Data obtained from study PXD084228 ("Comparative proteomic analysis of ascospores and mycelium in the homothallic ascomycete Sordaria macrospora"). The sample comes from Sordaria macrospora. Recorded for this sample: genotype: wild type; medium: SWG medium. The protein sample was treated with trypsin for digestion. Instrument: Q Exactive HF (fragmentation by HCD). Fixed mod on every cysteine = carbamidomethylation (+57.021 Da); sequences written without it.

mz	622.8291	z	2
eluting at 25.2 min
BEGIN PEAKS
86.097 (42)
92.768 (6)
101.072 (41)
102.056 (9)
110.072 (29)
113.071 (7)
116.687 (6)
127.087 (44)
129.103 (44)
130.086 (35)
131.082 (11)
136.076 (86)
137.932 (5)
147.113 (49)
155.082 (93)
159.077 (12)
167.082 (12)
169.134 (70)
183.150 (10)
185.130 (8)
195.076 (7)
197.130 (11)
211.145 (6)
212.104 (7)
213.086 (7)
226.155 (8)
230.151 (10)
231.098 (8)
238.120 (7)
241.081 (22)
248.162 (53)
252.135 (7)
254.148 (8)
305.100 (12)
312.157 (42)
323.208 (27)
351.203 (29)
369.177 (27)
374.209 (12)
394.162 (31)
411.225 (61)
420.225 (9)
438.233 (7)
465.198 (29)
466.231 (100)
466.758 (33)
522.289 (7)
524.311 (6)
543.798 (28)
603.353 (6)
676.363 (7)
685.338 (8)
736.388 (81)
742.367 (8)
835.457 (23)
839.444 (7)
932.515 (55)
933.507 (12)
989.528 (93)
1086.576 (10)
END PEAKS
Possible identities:
1. ASPGPVDPIYTK (prob. 99%)
Modifications: none; Molecular formula: C57H89N13O18; Backbone bonds with an ion: 9 of 11; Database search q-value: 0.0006; Taxon: Sordaria macrospora; Neutral mass: 1243.644 Da; Residues the ladder does not order: A1-S2, D7-P8
Ion assignments:
BEGIN PEAKS
86.097 (42) imm(L/I)
92.768 (6) ?
101.072 (41) ?
102.056 (9) ?
110.072 (29) ?
113.071 (7) ?
116.687 (6) ?
127.087 (44) internal PG-CO
129.103 (44) y1-H2O
130.086 (35) y1-NH3
131.082 (11) a2
136.076 (86) imm(Y)
137.932 (5) ?
147.113 (49) y1
155.082 (93) internal PG
159.077 (12) b2
167.082 (12) ?
169.134 (70) internal PV-CO
183.150 (10) internal PI-CO
185.130 (8) ?
195.076 (7) ?
197.130 (11) internal PV
211.145 (6) internal PI
212.104 (7) ?
213.086 (7) internal DP
226.155 (8) ?
230.151 (10) y2-H2O
231.098 (8) ?
238.120 (7) b3-H2O
241.081 (22) ?
248.162 (53) y2
252.135 (7) internal PGP
254.148 (8) internal GPV
305.100 (12) ?
312.157 (42) internal PVD
323.208 (27) ?
351.203 (29) internal PGPV
369.177 (27) internal GPVD
374.209 (12) internal PIY
394.162 (31) ?
411.225 (61) y3
420.225 (9) ?
438.233 (7) ?
465.198 (29) ?
466.231 (100) internal PGPVD
466.758 (33) y8²⁺
522.289 (7) ?
524.311 (6) y4
543.798 (28) y10²⁺
603.353 (6) y5-H2O
676.363 (7) ?
685.338 (8) ?
736.388 (81) y6
742.367 (8) ?
835.457 (23) y7
839.444 (7) ?
932.515 (55) y8
933.507 (12) ?
989.528 (93) y9
1086.576 (10) y10
END PEAKS